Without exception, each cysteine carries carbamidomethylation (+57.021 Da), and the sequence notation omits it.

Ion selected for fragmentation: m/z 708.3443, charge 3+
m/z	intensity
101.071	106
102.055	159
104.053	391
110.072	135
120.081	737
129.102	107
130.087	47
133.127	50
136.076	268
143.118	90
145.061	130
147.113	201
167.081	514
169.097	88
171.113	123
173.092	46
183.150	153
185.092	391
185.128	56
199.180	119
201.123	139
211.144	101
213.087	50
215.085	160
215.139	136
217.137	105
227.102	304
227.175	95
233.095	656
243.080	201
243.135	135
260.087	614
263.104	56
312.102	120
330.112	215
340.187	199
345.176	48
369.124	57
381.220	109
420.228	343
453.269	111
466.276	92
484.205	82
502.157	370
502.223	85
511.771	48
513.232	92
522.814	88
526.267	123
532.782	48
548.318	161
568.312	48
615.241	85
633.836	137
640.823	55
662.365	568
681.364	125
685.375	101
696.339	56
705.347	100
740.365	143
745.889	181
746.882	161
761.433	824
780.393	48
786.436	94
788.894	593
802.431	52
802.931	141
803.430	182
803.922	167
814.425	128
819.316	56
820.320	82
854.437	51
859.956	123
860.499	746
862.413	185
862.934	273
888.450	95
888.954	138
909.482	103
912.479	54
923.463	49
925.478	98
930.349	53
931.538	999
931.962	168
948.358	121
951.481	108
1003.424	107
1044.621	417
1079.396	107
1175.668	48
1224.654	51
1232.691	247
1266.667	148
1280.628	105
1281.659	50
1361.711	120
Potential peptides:
1. EMSGDLEEGMLAVVKCLKN	very high, 99%
Calculated monoisotopic mass: 2122.0108 Da | Share of listed intensity explained: 49% | From protein: Annexin A11 (ANXA11, P50995) | Residues: 413-431 | Precursor neutral mass: 2122.011 Da | Order not shown by the fragments: E1-M2, K15-N19
What each peak is:
102.055 a1
104.053 imm(M)
143.118 internal-AV-CO
145.061 internal-SG
171.113 internal-AV
185.128 internal-LA
215.139 internal-LE-CO
233.095 a2
243.080 b2-H2O
243.135 internal-LE
260.087 internal-SGD
330.112 b3-H2O
381.220 y6++
466.276 y8++
502.157 b5-H2O
522.814 y9++
615.241 b6-H2O
662.365 y5
681.364 y12++
745.889 y13++
761.433 y6
802.431 y14++
859.956 y15++
860.499 y7
888.450 y16++
888.954 y16++ 13C
923.463 y17-NH3++
930.349 b9-H2O
931.538 y8
931.962 y17++
948.358 b9
1044.621 y9
1079.396 b10
1175.668 y10
1232.691 y11
1361.711 y12

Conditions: The biological source of the sample is Homo sapiens. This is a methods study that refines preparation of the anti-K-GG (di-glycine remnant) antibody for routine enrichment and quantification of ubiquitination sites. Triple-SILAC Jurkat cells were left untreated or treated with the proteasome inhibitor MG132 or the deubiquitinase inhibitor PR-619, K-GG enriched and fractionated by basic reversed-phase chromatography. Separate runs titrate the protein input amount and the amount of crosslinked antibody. Recorded for this sample: strain: Jurkat; extract: K-GG peptide immunoprecipitation; method: SILAC triple labelling (light/medium/heavy), basic reversed-phase fractionation; fraction: basic reversed-phase fraction 5. Fragmentation: HCD.